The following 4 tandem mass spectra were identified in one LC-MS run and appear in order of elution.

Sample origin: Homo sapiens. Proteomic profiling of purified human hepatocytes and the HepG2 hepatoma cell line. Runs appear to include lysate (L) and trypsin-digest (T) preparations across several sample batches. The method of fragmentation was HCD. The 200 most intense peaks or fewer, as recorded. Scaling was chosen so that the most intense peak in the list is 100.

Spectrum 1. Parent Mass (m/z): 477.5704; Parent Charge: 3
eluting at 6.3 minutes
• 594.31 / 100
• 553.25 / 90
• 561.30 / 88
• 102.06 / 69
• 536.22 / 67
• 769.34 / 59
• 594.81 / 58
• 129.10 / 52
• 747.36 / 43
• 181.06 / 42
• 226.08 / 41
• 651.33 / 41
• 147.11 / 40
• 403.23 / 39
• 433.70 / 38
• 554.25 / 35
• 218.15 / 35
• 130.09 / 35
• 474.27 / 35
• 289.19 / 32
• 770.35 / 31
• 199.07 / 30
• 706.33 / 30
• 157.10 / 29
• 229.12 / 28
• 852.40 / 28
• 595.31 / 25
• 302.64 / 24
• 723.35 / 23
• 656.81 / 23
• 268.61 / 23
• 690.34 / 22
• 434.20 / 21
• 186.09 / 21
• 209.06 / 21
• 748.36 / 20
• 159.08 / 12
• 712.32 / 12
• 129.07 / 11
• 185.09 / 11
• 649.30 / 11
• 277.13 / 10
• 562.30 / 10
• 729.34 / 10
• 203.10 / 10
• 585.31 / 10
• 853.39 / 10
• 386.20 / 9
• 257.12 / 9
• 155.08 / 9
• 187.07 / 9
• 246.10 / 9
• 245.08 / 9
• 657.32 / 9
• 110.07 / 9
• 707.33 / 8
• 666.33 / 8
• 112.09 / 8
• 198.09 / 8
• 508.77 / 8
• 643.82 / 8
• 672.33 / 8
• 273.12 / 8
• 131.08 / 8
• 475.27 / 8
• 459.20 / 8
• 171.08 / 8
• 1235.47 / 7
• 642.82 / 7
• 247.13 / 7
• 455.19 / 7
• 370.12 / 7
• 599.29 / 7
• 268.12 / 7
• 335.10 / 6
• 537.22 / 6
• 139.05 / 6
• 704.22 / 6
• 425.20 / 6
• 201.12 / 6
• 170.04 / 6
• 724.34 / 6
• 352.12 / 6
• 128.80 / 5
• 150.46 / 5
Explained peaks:
102.06	a1+
112.09	R-NH3 immonium
129.10	y1-H2O+
130.09	y1-NH3+
131.08	internal SA-CO
147.11	y1+
159.08	internal SA
186.09	internal AN
187.07	internal GE
201.12	y2-NH3+
218.15	y2+
226.08	b2-H2O+
257.12	internal ANA
273.12	a3+
277.13	b5-H2O++
289.19	y3+
386.20	y4-NH3+
403.23	y4+
474.27	y5+
475.27	y5+ 13C
508.77	y10++
553.25	b5-H2O+
554.25	b5-H2O+ 13C
561.30	y6+
562.30	y6+ 13C
585.31	y12-H2O++
594.31	y12++
594.81	y12++ 13C
595.31	y12++ 13C2
642.82	y13-NH3++
651.33	y13++
666.33	b6-H2O+
672.33	y7-H2O+
690.34	y7+
723.35	b7-H2O+
724.34	b7-NH3+
729.34	y8-H2O+
747.36	y8+
852.40	b8-H2O+
853.39	b8-H2O+ 13C
Ranked matches:
- ENGNRLGESANAAK [99%]
Protein: Sideroflexin-1 (SFXN1, Q9H9B4)

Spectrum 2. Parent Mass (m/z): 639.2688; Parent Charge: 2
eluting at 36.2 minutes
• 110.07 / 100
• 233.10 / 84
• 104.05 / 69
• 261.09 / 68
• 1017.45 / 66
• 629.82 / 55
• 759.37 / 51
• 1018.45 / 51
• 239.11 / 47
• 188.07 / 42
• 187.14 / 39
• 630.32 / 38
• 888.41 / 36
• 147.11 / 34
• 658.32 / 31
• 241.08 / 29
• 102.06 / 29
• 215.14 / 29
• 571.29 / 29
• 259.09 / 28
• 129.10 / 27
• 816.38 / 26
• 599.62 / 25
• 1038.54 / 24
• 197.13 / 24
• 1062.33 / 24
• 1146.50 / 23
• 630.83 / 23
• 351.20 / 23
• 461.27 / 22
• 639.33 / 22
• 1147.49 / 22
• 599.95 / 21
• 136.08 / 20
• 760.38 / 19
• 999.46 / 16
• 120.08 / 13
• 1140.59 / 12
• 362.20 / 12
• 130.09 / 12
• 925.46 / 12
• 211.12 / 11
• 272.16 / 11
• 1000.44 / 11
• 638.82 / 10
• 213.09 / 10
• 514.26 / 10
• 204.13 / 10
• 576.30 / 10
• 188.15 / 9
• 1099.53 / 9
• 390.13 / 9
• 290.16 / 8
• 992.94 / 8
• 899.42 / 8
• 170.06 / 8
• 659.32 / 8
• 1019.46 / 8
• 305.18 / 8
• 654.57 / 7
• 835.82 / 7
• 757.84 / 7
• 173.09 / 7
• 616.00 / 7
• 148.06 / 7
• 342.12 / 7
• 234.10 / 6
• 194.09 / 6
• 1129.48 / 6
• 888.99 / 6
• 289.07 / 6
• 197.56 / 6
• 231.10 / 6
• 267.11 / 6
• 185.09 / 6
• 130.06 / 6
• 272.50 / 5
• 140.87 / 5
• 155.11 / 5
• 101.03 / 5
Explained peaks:
102.06	E immonium
104.05	M immonium
120.08	F immonium
129.10	y1-H2O+
130.09	y1-NH3+
136.08	Y immonium
147.11	y1+
213.09	internal ET-H2O
231.10	internal ET
233.10	a2+
234.10	a2+ 13C
241.08	internal EE-H2O
259.09	internal EE
261.09	b2+
351.20	y3+
390.13	b3+
514.26	y4+
571.29	y5+
658.32	y6+
659.32	y6+ 13C
759.37	y7+
888.41	y8+
1000.44	y9-NH3+
1017.45	y9+
1018.45	y9+ 13C
1019.46	y9+ 13C2
1146.50	y10+
1147.49	y10+ 13C
Ranked matches:
- MEEETSGYGFK [99%]
Protein: Fibronectin type-III domain-containing protein 3A (FNDC3A, Q9Y2H6)

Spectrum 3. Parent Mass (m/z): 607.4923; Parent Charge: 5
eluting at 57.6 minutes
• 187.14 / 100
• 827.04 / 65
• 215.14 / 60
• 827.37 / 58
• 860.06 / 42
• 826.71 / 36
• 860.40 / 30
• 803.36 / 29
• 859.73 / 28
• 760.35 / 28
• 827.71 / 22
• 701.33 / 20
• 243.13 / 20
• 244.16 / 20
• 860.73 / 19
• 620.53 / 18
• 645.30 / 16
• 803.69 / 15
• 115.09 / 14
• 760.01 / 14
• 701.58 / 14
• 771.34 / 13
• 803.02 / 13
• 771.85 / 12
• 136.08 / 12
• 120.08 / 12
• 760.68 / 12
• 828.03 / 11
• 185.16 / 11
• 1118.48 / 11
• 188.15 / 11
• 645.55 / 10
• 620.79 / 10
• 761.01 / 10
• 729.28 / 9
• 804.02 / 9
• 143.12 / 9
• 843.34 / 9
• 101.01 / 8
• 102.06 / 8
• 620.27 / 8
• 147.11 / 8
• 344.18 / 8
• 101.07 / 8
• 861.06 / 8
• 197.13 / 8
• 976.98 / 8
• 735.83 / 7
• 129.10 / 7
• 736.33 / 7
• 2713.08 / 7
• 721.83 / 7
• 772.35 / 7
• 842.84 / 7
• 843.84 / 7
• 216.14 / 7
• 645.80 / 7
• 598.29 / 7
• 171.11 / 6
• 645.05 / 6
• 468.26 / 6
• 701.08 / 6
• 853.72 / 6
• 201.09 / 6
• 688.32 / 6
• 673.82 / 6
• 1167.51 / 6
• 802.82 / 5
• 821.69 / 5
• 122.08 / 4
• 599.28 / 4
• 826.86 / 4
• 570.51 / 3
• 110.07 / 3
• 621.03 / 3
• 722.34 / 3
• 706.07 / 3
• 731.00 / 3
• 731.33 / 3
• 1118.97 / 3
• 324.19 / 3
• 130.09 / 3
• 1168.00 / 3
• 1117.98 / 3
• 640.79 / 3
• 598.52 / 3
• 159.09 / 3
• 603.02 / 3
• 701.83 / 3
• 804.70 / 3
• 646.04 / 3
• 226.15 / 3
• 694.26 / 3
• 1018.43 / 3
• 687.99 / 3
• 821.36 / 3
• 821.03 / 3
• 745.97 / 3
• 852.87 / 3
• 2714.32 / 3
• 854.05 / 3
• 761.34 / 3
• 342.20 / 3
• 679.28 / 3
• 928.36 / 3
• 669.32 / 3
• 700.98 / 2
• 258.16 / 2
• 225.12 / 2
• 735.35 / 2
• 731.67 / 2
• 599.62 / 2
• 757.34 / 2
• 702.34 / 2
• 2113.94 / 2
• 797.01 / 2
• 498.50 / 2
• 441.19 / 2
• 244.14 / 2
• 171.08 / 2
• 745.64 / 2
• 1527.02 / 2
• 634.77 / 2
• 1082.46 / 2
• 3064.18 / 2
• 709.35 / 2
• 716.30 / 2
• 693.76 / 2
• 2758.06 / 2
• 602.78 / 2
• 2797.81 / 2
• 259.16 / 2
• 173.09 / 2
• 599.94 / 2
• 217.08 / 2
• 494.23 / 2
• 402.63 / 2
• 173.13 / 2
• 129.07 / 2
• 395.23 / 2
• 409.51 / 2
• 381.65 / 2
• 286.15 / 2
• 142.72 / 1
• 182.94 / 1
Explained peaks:
101.07	Q immonium
102.06	E immonium
110.07	H immonium
129.10	y1-H2O+
130.09	y1-NH3+
147.11	y1+
187.14	a2+
188.15	a2+ 13C
197.13	b2-H2O+
215.14	b2+
216.14	b2+ 13C
226.15	y2-H2O+
244.16	y2+
324.19	internal EIV-H2O
342.20	internal EIV
344.18	b3+
687.99	y18+++
688.32	y18+++ 13C
731.00	y19+++
731.33	y19+++ 13C
731.67	y19+++ 13C2
760.01	y20+++
760.35	y20+++ 13C
760.68	y20+++ 13C2
761.01	y20+++ 13C3
803.02	y21+++
826.71	y22+++
827.04	y22+++ 13C
827.37	y22+++ 13C2
827.71	y22+++ 13C3
859.73	y23+++
860.06	y23+++ 13C
860.40	y23+++ 13C2
860.73	y23+++ 13C3
Ranked matches:
- TLEIVAESEHEERPAGQGRDEPNMNPK [90%]
Protein: Dysferlin (DYSF, O75923)

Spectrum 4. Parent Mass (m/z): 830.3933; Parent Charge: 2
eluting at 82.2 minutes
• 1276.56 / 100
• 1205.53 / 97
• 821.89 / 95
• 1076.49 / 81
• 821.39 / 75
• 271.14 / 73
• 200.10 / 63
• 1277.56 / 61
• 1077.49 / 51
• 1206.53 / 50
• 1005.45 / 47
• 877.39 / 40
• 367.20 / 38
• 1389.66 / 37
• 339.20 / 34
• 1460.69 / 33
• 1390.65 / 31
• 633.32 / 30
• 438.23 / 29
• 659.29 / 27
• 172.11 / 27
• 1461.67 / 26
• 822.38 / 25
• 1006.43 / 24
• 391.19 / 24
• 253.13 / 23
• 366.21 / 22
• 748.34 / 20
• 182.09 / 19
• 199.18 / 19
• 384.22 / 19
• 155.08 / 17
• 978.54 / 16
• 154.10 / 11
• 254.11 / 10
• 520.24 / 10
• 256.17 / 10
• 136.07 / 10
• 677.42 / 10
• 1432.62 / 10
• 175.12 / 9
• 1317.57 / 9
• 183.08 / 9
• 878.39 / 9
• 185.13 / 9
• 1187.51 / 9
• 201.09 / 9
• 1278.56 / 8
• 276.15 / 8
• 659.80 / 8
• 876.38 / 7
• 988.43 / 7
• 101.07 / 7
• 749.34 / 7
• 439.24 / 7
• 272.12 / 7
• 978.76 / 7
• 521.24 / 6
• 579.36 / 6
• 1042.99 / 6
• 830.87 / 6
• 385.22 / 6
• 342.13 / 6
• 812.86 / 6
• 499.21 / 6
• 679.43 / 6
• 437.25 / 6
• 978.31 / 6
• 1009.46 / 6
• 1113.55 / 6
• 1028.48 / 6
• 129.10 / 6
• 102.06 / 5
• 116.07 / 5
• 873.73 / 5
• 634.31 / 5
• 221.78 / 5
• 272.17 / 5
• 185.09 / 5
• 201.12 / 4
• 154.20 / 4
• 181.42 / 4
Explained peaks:
101.07	a1+
102.06	E immonium
172.11	a2+
175.12	y1+
182.09	b2-H2O+
183.08	b2-NH3+
185.13	internal AL
200.10	b2+
201.09	internal AE
253.13	b3-H2O+
254.11	b3-NH3+
256.17	internal AAL
271.14	b3+
272.12	internal AEA
366.21	b4-H2O+
367.20	b4-NH3+
384.22	b4+
391.19	y3+
437.25	b5-H2O+
438.23	b5-NH3+
439.24	b5-NH3+ 13C
520.24	y4+
521.24	y4+ 13C
633.32	y5+
748.34	y6+
749.34	y6+ 13C
821.39	p-H2O++
821.89	p-NH3++
822.38	p-NH3++ 13C
877.39	y7+
878.39	y7+ 13C
988.43	y8-NH3+
1005.45	y8+
1009.46	b10-H2O+
1076.49	y9+
1077.49	y9+ 13C
1187.51	y10-H2O+
1205.53	y10+
1206.53	y10+ 13C
1276.56	y11+
1277.56	y11+ 13C
1278.56	y11+ 13C2
1389.66	y12+
1460.69	y13+
Ranked matches:
- QAALAEAQEDLESER [99%]
Protein: Myosin-14 (MYH14, Q7Z406)